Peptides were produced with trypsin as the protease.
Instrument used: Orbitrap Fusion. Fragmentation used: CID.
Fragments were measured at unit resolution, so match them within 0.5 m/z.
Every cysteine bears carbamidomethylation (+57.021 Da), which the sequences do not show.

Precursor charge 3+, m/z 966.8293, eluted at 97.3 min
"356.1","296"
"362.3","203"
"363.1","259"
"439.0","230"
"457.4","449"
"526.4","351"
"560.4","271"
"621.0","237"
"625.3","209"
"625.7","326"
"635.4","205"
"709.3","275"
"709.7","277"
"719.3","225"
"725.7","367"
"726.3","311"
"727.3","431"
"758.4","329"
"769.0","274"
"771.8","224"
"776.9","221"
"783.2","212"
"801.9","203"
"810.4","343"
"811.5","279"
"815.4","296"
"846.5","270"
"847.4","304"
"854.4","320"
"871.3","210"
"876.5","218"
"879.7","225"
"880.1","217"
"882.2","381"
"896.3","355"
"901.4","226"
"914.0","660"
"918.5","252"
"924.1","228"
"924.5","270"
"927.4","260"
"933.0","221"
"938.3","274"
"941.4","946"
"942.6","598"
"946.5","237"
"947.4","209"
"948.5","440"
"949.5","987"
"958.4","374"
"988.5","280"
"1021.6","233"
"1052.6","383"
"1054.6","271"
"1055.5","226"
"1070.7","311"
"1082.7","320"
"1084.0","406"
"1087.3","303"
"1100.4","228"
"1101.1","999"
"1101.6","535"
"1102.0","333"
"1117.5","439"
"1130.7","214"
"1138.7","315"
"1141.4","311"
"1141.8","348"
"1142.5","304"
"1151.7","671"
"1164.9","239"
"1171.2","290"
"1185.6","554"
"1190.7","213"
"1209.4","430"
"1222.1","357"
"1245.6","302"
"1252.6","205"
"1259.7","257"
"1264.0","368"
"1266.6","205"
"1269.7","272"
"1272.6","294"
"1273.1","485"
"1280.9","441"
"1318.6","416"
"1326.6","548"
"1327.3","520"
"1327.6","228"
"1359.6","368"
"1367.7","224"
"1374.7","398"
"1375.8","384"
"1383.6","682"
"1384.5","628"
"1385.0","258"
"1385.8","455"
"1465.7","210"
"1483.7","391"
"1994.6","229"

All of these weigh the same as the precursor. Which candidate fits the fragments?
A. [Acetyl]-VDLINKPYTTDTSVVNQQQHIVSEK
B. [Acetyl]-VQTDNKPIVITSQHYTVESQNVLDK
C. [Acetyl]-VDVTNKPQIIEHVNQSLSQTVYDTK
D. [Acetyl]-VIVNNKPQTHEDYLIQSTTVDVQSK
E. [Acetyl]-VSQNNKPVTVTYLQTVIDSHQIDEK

Final answer: C, [Acetyl]-VDVTNKPQIIEHVNQSLSQTVYDTK.

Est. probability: 0.99
Peak identities: 941.4 is y8; 1383.6 is y12; 1384.5 is y12+i; 942.6 is y8+i; 1326.6 is b23(2+); 457.4 is b4; 1222.1 is y21(2+); 526.4 is y4; 810.4 is y14(2+); 758.4 is b13(2+); 854.4 is y7; 726.3 is y6; 1141.4 is y10; 1087.3 is b19(2+); 815.4 is b14(2+); 356.1 is b3; 1272.6 is y22(2+); 988.5 is y17(2+); 709.3 is y6-17 or b12(2+); 1269.7 is y11; 1054.6 is y9; 846.5 is b22(3+); 924.5 is b8; 363.1 is y3; 1259.7 is b22-18(2+); 918.5 is b24(3+); 1164.9 is y20(2+); 1100.4 is y19(2+); 1055.5 is y9+i; 879.7 is b15(2+); 1367.7 is b24-18(2+); 776.9 is y20(3+); 1465.7 is y13-17; 625.3 is y5; 1252.6 is y11-17; 635.4 is y11(2+)